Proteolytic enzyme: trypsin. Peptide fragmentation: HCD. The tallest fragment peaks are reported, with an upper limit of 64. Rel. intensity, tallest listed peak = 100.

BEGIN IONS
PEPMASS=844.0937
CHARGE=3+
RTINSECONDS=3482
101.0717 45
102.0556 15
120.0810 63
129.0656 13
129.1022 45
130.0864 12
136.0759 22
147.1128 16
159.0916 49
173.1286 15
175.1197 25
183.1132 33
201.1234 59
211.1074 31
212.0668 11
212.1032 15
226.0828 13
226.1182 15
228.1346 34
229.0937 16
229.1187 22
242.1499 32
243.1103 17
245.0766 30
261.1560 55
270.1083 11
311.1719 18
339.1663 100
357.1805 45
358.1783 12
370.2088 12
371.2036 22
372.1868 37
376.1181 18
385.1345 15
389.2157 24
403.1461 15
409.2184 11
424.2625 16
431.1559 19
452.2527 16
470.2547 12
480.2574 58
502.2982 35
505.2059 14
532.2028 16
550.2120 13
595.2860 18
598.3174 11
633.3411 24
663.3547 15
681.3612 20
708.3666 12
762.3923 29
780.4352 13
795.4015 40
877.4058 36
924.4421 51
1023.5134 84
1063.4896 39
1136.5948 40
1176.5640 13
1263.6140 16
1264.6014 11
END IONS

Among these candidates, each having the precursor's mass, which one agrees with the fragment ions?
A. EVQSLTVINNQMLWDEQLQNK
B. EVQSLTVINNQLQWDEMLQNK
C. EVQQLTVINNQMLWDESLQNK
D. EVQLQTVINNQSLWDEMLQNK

D = EVQLQTVINNQSLWDEMLQNK.

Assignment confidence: near certain
What each peak is:
immonium Q	101.07
a1	102.06
y1-18	129.10
y1-17	130.09
y1	147.11
immonium W	159.09
a2	201.12
b2-18	211.11
VQ internal	228.13
NN internal	229.09
b2	229.12
QL internal	242.15
NQ internal	243.11
DE internal	245.08
y2	261.16
b3-18	339.17
b3	357.18
QLQ internal	370.21
y3-18	371.20
y3-17	372.19
DEM internal	376.12
y3	389.22
WDE internal	431.16
b4-18	452.25
b4	470.25
y4	502.30
b5	598.32
y5	633.34
b6-18	681.36
y6	762.39
b7-18	780.44
y7	877.41
y8	1063.49
y9	1176.56
y10	1263.61